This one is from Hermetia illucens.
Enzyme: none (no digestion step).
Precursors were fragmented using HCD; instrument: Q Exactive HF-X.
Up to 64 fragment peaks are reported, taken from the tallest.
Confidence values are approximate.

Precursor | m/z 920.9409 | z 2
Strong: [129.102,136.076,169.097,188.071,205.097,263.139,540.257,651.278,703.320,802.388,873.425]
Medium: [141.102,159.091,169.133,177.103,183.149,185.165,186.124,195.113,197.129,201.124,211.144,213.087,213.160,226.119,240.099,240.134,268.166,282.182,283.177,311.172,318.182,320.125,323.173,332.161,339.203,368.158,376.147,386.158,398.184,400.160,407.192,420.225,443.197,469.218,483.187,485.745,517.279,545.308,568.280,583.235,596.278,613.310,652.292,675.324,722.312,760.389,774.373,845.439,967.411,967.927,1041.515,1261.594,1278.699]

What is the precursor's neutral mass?
Neutral mass: 1839.867 Da; formula: (m/z − 1.00728) × 2.

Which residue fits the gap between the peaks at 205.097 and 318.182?
They sit 113.085 apart, and that matches leucine or isoleucine (L/I) (residue mass 113.084).

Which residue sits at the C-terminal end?
Tryptophan, symbol W.

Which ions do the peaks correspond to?
205.097: y1 +W, 318.182: y2 +L, 398.184: b3 +PYH, 469.218: b4 +A, 540.257: b5 +A, 703.320: b6 +Y, 802.388: b7 +V, 873.425: b8 +A, 485.745: b9++ +P, 1041.515: b10 +A, 1261.594: b12 +YG, 675.324: a6, 240.134: internal APA, 268.166: internal VAP, 320.125: internal GFD, 332.161: internal PAY, 339.203: internal VAPA, 368.158: internal YGF, 483.187: internal YGFD, 651.278: internal PAYGFD, 136.076: Y immonium, 159.091: W immonium

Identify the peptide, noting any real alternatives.
PYHAAYVAPAYGFDLW 0.99

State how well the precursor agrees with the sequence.
Since the calculated m/z is 920.9383, the error works out to +2.8 ppm.

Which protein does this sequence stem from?
Uncharacterized protein (HERILL_LOCUS4050, A0A7R8UHV2), residues 57 to 72.

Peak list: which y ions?
y1 and y2.

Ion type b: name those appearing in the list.
b3, b4, b5, b6, b7, b8, b9, b10 and b12.